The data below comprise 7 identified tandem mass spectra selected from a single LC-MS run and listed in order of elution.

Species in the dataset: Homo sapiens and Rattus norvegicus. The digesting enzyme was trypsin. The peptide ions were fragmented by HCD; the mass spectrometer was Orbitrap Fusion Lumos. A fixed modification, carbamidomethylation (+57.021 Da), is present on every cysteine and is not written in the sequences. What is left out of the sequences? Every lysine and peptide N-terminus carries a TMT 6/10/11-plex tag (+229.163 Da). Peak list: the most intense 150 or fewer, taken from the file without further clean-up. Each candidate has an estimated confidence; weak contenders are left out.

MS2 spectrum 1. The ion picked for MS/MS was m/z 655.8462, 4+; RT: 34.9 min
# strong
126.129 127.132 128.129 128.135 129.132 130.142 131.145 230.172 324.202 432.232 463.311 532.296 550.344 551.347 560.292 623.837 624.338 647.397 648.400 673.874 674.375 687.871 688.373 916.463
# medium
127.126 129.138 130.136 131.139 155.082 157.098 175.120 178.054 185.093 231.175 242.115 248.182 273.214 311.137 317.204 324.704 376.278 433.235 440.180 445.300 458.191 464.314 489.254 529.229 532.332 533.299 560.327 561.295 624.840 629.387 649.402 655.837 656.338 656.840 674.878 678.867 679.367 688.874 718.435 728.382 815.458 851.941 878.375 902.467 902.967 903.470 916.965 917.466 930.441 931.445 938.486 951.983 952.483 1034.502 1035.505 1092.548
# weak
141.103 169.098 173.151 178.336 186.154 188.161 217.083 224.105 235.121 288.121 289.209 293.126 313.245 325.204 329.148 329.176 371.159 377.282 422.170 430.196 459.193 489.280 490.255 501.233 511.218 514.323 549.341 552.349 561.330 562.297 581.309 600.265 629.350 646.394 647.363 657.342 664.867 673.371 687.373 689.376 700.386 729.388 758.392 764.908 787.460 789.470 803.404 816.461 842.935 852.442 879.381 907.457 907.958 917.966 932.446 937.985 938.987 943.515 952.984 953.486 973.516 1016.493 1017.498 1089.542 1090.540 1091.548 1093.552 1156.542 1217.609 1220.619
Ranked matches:
#1 SDGAPASDSKPGSSEAAPSSK [0.99]
Mods: only the fixed ones | Protein's organism: Homo sapiens | Order not fixed by the main ion series: P5-A6, S7-D8, S9-K10, P11-G12
Fragment annotation: [(126.129, "reporter ion"), (127.126, "reporter ion"), (127.132, "reporter ion"), (128.129, "reporter ion"), (128.135, "reporter ion"), (129.132, "reporter ion"), (129.138, "reporter ion"), (130.136, "reporter ion"), (130.142, "reporter ion"), (131.139, "reporter ion"), (131.145, "reporter ion"), (141.103, "internal AP-CO"), (155.082, "internal PG"), (157.098, "internal PS-CO"), (169.098, "internal AP"), (185.093, "internal PS"), (217.083, "internal SE"), (224.105, "internal PGS-H2O"), (230.172, "cleaved tag"), (231.175, "cleaved tag M+1"), (242.115, "internal PGS"), (288.121, "internal SEA"), (289.209, "a1"), (317.204, "b1"), (324.202, "y4++"), (324.704, "y4++ M+1"), (325.204, "y4++ M+2"), (329.148, "internal PGSS"), (371.159, "internal PASD"), (376.278, "y1"), (377.282, "y1 M+1"), (432.232, "b2"), (433.235, "b2 M+1"), (445.300, "y2-H2O"), (458.191, "internal PASDS"), (459.193, "internal PASDS M+1"), (463.311, "y2"), (464.314, "y2 M+1"), (489.254, "b3"), (490.255, "b3 M+1"), (529.229, "internal PGSSEA"), (532.296, "a4"), (532.332, "y3-H2O"), (533.299, "a4 M+1"), (550.344, "y3"), (551.347, "y3 M+1"), (552.349, "y3 M+2"), (560.292, "b4"), (560.327, "internal DSK"), (561.295, "b4 M+1"), (561.330, "internal DSK M+1"), (562.297, "b4 M+2"), (623.837, "y11++"), (624.338, "y11++ M+1"), (624.840, "y11++ M+2"), (629.387, "y4-H2O"), (647.363, "internal SDSK"), (647.397, "y4"), (648.400, "y4 M+1"), (649.402, "y4 M+2"), (678.867, "b10-H2O++"), (679.367, "b10-H2O++ M+1"), (687.871, "b10++"), (688.373, "b10++ M+1"), (688.874, "b10++ M+2"), (689.376, "b10++ M+3"), (700.386, "a6"), (718.435, "y5"), (728.382, "b6"), (729.388, "b6 M+1"), (764.908, "b12++"), (789.470, "y6"), (842.935, "b14-H2O++"), (851.941, "b14++"), (852.442, "b14++ M+1"), (907.457, "b15-H2O++"), (907.958, "b15-H2O++ M+1"), (916.463, "b15++"), (916.965, "b15++ M+1"), (917.466, "b15++ M+2"), (917.966, "b15++ M+3"), (930.441, "b8"), (931.445, "b8 M+1"), (932.446, "b8 M+2"), (951.983, "b16++"), (952.483, "b16++ M+1"), (952.984, "b16++ M+2"), (953.486, "b16++ M+3"), (973.516, "y16-H2O++")]

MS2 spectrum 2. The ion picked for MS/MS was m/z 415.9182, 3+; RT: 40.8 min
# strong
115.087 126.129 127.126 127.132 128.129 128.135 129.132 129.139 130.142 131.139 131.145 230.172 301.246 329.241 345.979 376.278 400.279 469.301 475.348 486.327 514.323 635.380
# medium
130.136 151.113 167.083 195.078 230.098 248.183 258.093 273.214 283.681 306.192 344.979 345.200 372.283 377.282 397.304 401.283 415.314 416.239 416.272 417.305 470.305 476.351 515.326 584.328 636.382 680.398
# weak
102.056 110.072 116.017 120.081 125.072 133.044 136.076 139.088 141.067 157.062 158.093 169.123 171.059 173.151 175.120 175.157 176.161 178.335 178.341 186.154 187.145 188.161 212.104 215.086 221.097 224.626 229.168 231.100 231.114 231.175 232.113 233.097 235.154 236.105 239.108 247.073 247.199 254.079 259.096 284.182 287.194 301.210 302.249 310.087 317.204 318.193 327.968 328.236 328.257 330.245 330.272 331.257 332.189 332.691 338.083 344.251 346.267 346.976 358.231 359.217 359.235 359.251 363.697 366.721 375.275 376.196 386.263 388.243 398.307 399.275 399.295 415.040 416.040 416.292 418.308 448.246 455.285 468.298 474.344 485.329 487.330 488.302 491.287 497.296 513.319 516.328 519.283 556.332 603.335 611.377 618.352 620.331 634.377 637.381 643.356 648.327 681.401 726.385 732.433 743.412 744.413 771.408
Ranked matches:
#1 VANPCVK [0.99]
Mods: only the fixed ones | Protein's organism: Homo sapiens | Order not fixed by the main ion series: none
Fragment annotation: [(126.129, "reporter ion"), (127.126, "reporter ion"), (127.132, "reporter ion"), (128.129, "reporter ion"), (128.135, "reporter ion"), (129.132, "reporter ion"), (129.139, "reporter ion"), (130.136, "reporter ion"), (130.142, "reporter ion"), (131.139, "reporter ion"), (131.145, "reporter ion"), (133.044, "C(cam) immonium"), (212.104, "internal NP"), (230.098, "internal PC-CO"), (230.172, "cleaved tag"), (231.100, "internal PC-CO M+1"), (231.175, "cleaved tag M+1"), (258.093, "internal PC"), (259.096, "internal PC M+1"), (301.246, "a1"), (302.249, "a1 M+1"), (318.193, "y3++"), (329.241, "b1"), (330.245, "b1 M+1"), (359.251, "y1-NH3"), (366.721, "y4++"), (372.283, "a2"), (376.278, "y1"), (377.282, "y1 M+1"), (400.279, "b2"), (401.283, "b2 M+1"), (475.348, "y2"), (476.351, "y2 M+1"), (486.327, "a3"), (487.330, "a3 M+1"), (497.296, "b3-NH3"), (514.323, "b3"), (515.326, "b3 M+1"), (516.328, "b3 M+2"), (611.377, "b4"), (618.352, "y3-NH3"), (635.380, "y3"), (636.382, "y3 M+1"), (637.381, "y3 M+2"), (732.433, "y4"), (743.412, "a5"), (744.413, "a5 M+1"), (771.408, "b5")]

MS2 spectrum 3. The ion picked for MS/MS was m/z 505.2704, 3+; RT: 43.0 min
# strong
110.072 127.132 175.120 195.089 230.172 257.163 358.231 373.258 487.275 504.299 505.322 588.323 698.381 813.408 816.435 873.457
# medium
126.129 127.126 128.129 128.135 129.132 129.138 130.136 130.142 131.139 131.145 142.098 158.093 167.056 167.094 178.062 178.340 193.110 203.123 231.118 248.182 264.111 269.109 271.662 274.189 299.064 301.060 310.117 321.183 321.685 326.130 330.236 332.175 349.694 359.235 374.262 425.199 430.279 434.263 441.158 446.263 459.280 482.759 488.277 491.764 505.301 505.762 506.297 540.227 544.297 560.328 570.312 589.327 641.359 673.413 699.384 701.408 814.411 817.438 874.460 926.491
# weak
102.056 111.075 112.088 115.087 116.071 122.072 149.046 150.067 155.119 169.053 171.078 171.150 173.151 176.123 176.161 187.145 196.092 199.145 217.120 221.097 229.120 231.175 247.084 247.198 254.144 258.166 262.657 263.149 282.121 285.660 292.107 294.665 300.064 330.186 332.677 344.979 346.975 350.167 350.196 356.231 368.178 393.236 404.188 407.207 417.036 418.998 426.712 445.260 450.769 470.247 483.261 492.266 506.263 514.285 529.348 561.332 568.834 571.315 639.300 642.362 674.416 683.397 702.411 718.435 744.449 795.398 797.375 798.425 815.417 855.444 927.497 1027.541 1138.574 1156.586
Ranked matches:
#1 QETLDGHMVVR [0.99]
Mods: only the fixed ones | Order not fixed by the main ion series: H7-M8
Fragment annotation: [(102.056, "E immonium"), (110.072, "H immonium"), (111.075, "H immonium M+1"), (112.088, "R-NH3 immonium"), (126.129, "reporter ion"), (127.126, "reporter ion"), (127.132, "reporter ion"), (128.129, "reporter ion"), (128.135, "reporter ion"), (129.132, "reporter ion"), (129.138, "reporter ion"), (130.136, "reporter ion"), (130.142, "reporter ion"), (131.139, "reporter ion"), (131.145, "reporter ion"), (158.093, "y1-NH3"), (167.094, "internal GH-CO"), (171.150, "internal VV-CO"), (175.120, "y1"), (176.123, "y1 M+1"), (195.089, "internal GH"), (196.092, "internal GH M+1"), (199.145, "internal VV"), (203.123, "internal MV-CO"), (229.120, "internal LD"), (230.172, "cleaved tag"), (231.118, "internal MV"), (231.175, "cleaved tag M+1"), (257.163, "y2-NH3"), (258.166, "y2-NH3 M+1"), (269.109, "internal HM"), (274.189, "y2"), (310.117, "internal DGH"), (321.183, "y5++"), (321.685, "y5++ M+1"), (326.130, "internal GHM"), (330.186, "internal MVV"), (330.236, "a1"), (349.694, "y6++"), (350.196, "y6++ M+1"), (356.231, "y3-NH3"), (358.231, "b1"), (359.235, "b1 M+1"), (368.178, "internal HMV"), (373.258, "y3"), (374.262, "y3 M+1"), (407.207, "y7++"), (425.199, "internal GHMV"), (441.158, "internal DGHM"), (459.280, "a2"), (470.247, "b2-NH3"), (487.275, "b2"), (488.277, "b2 M+1"), (560.328, "a3"), (561.332, "a3 M+1"), (570.312, "b3-H2O"), (571.315, "b3-H2O M+1"), (588.323, "b3"), (589.327, "b3 M+1"), (641.359, "y5"), (642.362, "y5 M+1"), (673.413, "a4"), (674.416, "a4 M+1"), (683.397, "b4-H2O"), (698.381, "y6"), (699.384, "y6 M+1"), (701.408, "b4"), (702.411, "b4 M+1"), (795.398, "y7-H2O"), (798.425, "b5-H2O"), (813.408, "y7"), (814.411, "y7 M+1"), (815.417, "y7 M+2"), (816.435, "b5"), (817.438, "b5 M+1"), (855.444, "b6-H2O"), (873.457, "b6"), (874.460, "b6 M+1"), (926.491, "y8"), (927.497, "y8 M+1"), (1027.541, "y9"), (1138.574, "y10-H2O"), (1156.586, "y10")]

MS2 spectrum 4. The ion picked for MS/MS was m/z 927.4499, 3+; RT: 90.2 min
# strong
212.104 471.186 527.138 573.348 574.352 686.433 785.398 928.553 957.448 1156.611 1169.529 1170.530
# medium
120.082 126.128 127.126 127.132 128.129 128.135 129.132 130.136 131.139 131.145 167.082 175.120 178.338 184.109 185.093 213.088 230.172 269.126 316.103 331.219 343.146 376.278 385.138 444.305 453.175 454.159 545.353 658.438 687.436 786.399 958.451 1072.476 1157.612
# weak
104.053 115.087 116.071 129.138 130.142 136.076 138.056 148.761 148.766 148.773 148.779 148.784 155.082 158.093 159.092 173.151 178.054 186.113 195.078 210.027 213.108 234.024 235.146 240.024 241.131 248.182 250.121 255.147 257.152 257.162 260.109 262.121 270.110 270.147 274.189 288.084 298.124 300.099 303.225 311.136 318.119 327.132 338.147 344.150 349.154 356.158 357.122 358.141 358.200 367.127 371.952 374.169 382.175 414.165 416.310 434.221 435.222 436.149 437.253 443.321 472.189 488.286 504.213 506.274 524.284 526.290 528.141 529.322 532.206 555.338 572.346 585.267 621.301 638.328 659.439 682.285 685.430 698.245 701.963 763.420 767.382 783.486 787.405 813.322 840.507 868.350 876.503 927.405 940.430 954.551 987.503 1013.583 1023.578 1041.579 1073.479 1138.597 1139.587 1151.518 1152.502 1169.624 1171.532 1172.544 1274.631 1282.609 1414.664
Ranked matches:
#1 TLEIPGNSDPNMIPDGDFNSYVR [0.99]
Mods: only the fixed ones | Order not fixed by the main ion series: P10-M12, G16-D17
Fragment annotation: [(104.053, "M immonium"), (120.082, "F immonium"), (126.128, "reporter ion"), (127.126, "reporter ion"), (127.132, "reporter ion"), (128.129, "reporter ion"), (128.135, "reporter ion"), (129.132, "reporter ion"), (129.138, "reporter ion"), (130.136, "reporter ion"), (130.142, "reporter ion"), (131.139, "reporter ion"), (131.145, "reporter ion"), (136.076, "Y immonium"), (155.082, "internal PG"), (158.093, "y1-NH3"), (175.120, "y1"), (184.109, "internal PN-CO"), (185.093, "internal DP-CO"), (212.104, "internal PN"), (213.088, "internal DP"), (213.108, "internal PN M+1"), (230.172, "cleaved tag"), (257.162, "y2-NH3"), (262.121, "internal FN"), (269.126, "internal PGN"), (270.110, "internal PDG"), (274.189, "y2"), (288.084, "internal DGD"), (303.225, "a1"), (327.132, "internal DPN"), (331.219, "b1"), (343.146, "internal PNM"), (344.150, "internal PNM M+1"), (349.154, "internal FNS"), (356.158, "internal PGNS"), (385.138, "internal PDGD"), (414.165, "internal NSDP"), (416.310, "a2"), (437.253, "y3"), (444.305, "b2"), (471.186, "internal PGNSD"), (472.189, "internal PGNSD M+1"), (506.274, "y4-H2O"), (524.284, "y4"), (532.206, "internal PDGDF"), (545.353, "a3"), (555.338, "b3-H2O"), (573.348, "b3"), (574.352, "b3 M+1"), (585.267, "y10++"), (621.301, "y5-NH3"), (638.328, "y5"), (658.438, "a4"), (659.439, "a4 M+1"), (686.433, "b4"), (687.436, "b4 M+1"), (767.382, "y6-H2O"), (783.486, "b5"), (785.398, "y6"), (786.399, "y6 M+1"), (787.405, "y6 M+2"), (840.507, "b6"), (940.430, "y8-NH3"), (954.551, "b7"), (957.448, "y8"), (958.451, "y8 M+1"), (1013.583, "a8"), (1023.578, "b8-H2O"), (1041.579, "b8"), (1072.476, "y9"), (1073.479, "y9 M+1"), (1138.597, "b9-H2O"), (1139.587, "b9-NH3"), (1151.518, "y10-H2O"), (1152.502, "y10-NH3"), (1156.611, "b9"), (1157.612, "b9 M+1"), (1169.529, "y10"), (1170.530, "y10 M+1"), (1171.532, "y10 M+2"), (1172.544, "y10 M+3"), (1282.609, "y11")]

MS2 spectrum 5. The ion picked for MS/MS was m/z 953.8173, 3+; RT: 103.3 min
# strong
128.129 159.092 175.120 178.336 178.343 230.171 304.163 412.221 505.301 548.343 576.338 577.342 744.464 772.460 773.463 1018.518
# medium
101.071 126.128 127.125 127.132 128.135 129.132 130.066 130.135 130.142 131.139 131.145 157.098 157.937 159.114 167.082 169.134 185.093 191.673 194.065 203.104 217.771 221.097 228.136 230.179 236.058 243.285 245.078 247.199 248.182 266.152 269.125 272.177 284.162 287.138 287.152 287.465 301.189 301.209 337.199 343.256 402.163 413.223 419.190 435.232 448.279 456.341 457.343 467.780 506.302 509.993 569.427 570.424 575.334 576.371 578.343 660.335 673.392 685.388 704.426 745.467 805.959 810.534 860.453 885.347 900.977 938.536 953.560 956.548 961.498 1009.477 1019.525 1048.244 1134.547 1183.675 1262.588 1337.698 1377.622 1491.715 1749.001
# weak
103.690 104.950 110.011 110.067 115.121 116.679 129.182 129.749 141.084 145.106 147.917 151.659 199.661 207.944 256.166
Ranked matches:
#1 AFGAPVPSVQWLDEDGTTVLQDER [0.99]
Mods: only the fixed ones | Protein's organism: Homo sapiens | Order not fixed by the main ion series: P7-S8, V9-Q10, W11-L12, E14-D15, T18-V19, L20-Q21
Fragment annotation: [(101.071, "Q immonium"), (126.128, "reporter ion"), (127.125, "reporter ion"), (127.132, "reporter ion"), (128.129, "reporter ion"), (128.135, "reporter ion"), (129.132, "reporter ion"), (130.135, "reporter ion"), (130.142, "reporter ion"), (131.139, "reporter ion"), (131.145, "reporter ion"), (157.098, "internal PS-CO"), (159.092, "W immonium"), (167.082, "internal PS-H2O"), (175.120, "y1"), (185.093, "internal PS"), (203.104, "internal TT"), (228.136, "internal VQ"), (230.171, "cleaved tag"), (245.078, "internal DE"), (266.152, "internal VPS-H2O"), (284.162, "internal VPS"), (287.138, "y2-NH3"), (301.209, "b1"), (304.163, "y2"), (402.163, "y3-NH3"), (412.221, "internal PSVQ"), (413.223, "internal PSVQ M+1"), (419.190, "y3"), (448.279, "b2"), (505.301, "b3"), (506.302, "b3 M+1"), (548.343, "a4"), (576.338, "b4"), (577.342, "b4 M+1"), (578.343, "b4 M+2"), (660.335, "y5"), (673.392, "b5"), (744.464, "a6"), (745.467, "a6 M+1"), (772.460, "b6"), (773.463, "b6 M+1"), (860.453, "y7"), (938.536, "b8-H2O"), (956.548, "b8"), (961.498, "y8"), (1018.518, "y9"), (1019.525, "y9 M+1"), (1183.675, "b10"), (1262.588, "y11"), (1377.622, "y12")]

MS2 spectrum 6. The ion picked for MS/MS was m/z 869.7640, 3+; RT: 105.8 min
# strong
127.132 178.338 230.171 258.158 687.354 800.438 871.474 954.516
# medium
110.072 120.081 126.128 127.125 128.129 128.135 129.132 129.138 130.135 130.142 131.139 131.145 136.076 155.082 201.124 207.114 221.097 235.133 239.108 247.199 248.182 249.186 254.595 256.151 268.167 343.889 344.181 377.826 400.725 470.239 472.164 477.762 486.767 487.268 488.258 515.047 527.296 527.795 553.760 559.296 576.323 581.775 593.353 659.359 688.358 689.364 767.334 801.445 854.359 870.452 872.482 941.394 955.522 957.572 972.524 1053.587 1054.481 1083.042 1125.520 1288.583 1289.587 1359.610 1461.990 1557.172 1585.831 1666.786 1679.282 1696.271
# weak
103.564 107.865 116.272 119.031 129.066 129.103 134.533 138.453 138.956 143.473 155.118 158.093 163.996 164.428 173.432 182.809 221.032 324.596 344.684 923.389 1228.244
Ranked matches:
#1 EEAQLATVLAYALSSHCPDM[+15.9949]R [0.90]
Mods: oxidation on M20 | Protein's organism: Homo sapiens | Order not fixed by the main ion series: E1-E2, V8-R21
Fragment annotation: [(110.072, "H immonium"), (126.128, "reporter ion"), (127.125, "reporter ion"), (127.132, "reporter ion"), (128.129, "reporter ion"), (128.135, "reporter ion"), (129.132, "reporter ion"), (129.138, "reporter ion"), (130.135, "reporter ion"), (130.142, "reporter ion"), (131.139, "reporter ion"), (131.145, "reporter ion"), (136.076, "Y immonium"), (158.093, "y1-NH3"), (230.171, "cleaved tag"), (258.158, "y2-CH4SO"), (470.239, "y4-CH4SO"), (472.164, "internal SSHC"), (488.258, "b2"), (559.296, "b3"), (659.359, "a4"), (687.354, "b4"), (688.358, "b4 M+1"), (689.364, "b4 M+2"), (767.334, "y6-CH4SO"), (800.438, "b5"), (801.445, "b5 M+1"), (854.359, "y7-CH4SO"), (871.474, "b6"), (872.482, "b6 M+1"), (941.394, "y8-CH4SO"), (954.516, "b7-H2O"), (955.522, "b7-H2O M+1"), (972.524, "b7"), (1053.587, "b8-H2O"), (1054.481, "y9-CH4SO"), (1125.520, "y10-CH4SO"), (1288.583, "y11-CH4SO"), (1289.587, "y11-CH4SO M+1"), (1359.610, "y12-CH4SO")]

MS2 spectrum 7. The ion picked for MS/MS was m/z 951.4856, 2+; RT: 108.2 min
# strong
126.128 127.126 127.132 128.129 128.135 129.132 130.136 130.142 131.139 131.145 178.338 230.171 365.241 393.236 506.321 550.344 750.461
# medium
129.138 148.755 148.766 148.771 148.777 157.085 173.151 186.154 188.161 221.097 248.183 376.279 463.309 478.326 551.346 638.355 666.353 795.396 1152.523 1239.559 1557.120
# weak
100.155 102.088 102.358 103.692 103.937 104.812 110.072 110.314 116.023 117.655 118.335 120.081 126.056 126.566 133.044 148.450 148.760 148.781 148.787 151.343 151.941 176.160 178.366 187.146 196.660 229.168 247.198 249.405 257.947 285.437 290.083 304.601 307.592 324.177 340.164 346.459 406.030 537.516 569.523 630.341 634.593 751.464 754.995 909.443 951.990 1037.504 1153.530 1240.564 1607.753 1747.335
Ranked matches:
#1 YICENQDSISSK [0.99]
Mods: only the fixed ones | Protein's organism: Homo sapiens | Order not fixed by the main ion series: none
Fragment annotation: [(126.128, "reporter ion"), (127.126, "reporter ion"), (127.132, "reporter ion"), (128.129, "reporter ion"), (128.135, "reporter ion"), (129.132, "reporter ion"), (129.138, "reporter ion"), (130.136, "reporter ion"), (130.142, "reporter ion"), (131.139, "reporter ion"), (131.145, "reporter ion"), (133.044, "C(cam) immonium"), (230.171, "cleaved tag"), (365.241, "a1"), (376.279, "y1"), (393.236, "b1"), (463.309, "y2"), (478.326, "a2"), (506.321, "b2"), (550.344, "y3"), (551.346, "y3 M+1"), (638.355, "a3"), (666.353, "b3"), (750.461, "y5"), (751.464, "y5 M+1"), (795.396, "b4"), (909.443, "b5"), (1037.504, "b6"), (1152.523, "b7"), (1153.530, "b7 M+1"), (1239.559, "b8"), (1240.564, "b8 M+1")]